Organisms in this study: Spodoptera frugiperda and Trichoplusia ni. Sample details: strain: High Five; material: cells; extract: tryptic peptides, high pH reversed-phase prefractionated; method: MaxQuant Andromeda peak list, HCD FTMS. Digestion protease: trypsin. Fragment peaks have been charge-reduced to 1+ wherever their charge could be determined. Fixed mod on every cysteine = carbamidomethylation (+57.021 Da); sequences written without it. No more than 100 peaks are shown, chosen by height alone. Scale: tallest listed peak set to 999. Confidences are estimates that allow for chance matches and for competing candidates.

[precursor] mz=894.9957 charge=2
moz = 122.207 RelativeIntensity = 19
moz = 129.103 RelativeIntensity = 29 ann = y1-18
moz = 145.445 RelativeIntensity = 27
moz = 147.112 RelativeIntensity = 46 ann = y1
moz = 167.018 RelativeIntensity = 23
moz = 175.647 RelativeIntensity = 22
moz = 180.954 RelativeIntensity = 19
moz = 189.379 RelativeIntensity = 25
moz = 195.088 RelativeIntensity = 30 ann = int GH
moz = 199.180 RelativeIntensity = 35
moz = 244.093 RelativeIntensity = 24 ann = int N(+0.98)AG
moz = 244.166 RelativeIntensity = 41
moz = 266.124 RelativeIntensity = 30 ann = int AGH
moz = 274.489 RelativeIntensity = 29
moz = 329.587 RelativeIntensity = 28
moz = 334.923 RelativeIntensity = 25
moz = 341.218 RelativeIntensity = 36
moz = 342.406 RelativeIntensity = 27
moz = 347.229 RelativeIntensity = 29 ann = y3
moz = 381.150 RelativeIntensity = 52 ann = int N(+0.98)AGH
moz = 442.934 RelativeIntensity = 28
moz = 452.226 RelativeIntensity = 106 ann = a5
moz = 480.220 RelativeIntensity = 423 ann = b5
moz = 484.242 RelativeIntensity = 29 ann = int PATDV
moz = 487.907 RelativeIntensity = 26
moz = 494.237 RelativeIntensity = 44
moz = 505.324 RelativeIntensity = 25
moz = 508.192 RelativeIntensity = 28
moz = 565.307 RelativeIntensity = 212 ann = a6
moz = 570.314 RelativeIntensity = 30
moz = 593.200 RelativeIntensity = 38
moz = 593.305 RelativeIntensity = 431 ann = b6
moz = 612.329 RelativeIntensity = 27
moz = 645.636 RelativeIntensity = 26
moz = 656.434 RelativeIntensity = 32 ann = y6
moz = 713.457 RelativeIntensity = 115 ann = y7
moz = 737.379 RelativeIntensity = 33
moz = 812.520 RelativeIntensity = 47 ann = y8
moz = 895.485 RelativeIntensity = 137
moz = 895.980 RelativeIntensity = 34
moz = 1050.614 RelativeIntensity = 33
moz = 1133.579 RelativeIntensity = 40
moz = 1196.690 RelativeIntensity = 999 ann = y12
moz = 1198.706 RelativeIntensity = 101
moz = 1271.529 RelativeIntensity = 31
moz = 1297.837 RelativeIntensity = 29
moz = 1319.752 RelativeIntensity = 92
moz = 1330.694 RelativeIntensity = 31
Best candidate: VN(+0.98)AGHIPATDVGPVISIK (80%); or none of these (20%)
Observed mass: 1787.977 Da